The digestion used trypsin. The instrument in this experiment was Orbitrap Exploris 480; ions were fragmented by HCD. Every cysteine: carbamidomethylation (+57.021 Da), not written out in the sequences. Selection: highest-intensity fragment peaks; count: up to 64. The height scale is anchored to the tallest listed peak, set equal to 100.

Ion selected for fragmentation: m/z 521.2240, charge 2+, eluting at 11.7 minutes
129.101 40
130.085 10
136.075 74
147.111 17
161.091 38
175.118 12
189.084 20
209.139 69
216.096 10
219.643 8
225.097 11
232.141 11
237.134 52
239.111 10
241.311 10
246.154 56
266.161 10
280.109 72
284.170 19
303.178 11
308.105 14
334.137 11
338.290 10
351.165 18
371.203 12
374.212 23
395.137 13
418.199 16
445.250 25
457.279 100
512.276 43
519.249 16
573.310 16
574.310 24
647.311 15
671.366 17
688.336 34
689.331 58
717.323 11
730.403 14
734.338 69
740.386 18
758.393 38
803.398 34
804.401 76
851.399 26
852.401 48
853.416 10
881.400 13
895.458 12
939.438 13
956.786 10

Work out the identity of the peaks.
y1 +R	175.118
y2 +A	246.154
y4 +GD	418.199
y5 +T	519.249
y6 +Q	647.311
y7 +S	734.338
y8 +F	881.400
b2 +CF	308.105
b3 +S	395.137
y7-17	717.323
a2	280.109

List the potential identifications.
1. CFSQTGDAR, probability 99%

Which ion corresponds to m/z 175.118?
m/z 175.118 = y1; the last residue (R), charge 1+.

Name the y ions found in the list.
y1, y2, y4, y5, y6, y7 and y8.